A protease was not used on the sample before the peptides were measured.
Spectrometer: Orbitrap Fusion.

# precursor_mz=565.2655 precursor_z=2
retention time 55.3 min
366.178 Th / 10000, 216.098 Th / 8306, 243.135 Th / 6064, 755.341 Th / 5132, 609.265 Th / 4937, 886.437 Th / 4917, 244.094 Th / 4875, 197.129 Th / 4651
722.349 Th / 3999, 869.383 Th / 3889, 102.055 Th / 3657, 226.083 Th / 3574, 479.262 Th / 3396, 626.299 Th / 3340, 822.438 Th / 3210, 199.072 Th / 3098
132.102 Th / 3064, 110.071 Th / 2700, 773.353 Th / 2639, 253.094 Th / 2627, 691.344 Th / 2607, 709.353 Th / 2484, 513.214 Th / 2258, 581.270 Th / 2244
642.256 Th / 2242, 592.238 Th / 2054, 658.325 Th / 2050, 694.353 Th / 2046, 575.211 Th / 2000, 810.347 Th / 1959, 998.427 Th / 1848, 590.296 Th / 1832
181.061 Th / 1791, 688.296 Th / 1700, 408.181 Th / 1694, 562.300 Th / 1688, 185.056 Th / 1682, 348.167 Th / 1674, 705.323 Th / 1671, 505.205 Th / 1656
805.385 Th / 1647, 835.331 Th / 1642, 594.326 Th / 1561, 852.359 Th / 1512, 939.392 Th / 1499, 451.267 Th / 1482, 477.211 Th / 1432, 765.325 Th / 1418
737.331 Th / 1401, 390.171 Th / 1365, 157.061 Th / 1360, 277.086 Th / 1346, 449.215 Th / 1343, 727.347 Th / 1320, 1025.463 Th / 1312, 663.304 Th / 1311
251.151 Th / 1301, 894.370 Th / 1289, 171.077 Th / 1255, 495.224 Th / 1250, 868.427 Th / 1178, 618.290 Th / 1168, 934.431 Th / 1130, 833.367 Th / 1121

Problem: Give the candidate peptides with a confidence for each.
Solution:
1. NELDHIM[+15.9949]EI (prob. 99%)

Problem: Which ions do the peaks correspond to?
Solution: 102.055: immonium E, 110.071: immonium H, 132.102: y1+, 216.098: a2+, 226.083: b2-H2O+, 243.135: y2-H2O+, 244.094: b2+, 251.151: internal-HI, 253.094: internal-DH, 277.086: internal-M[+15.9949]E, 366.178: internal-LDH, 390.171: y3-H2O+, 408.181: y3+, 479.262: internal-LDHI, 495.224: internal-ELDH, 513.214: internal-DHIM[+15.9949], 581.270: a5+, 592.238: b5-NH3+, 594.326: y5-CH4SO+, 609.265: b5+, 658.325: y5+, 694.353: a6+, 705.323: b6-NH3+, 709.353: y6-CH4SO+, 722.349: b6+, 755.341: y6-H2O+, 773.353: y6+, 805.385: b7-CH4SO+, 822.438: y7-CH4SO+, 852.359: b7-NH3+, 868.427: y7-H2O+, 869.383: b7+, 886.437: y7+, 934.431: b8-CH4SO+, 998.427: b8+

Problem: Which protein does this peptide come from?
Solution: SERTA domain-containing protein 3 (SERTAD3, Q9UJW9), residues 184 to 192.

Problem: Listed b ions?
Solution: b2, b5, b6, b7 and b8.

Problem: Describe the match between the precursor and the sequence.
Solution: Computed m/z 565.2633, giving +3.8 ppm error.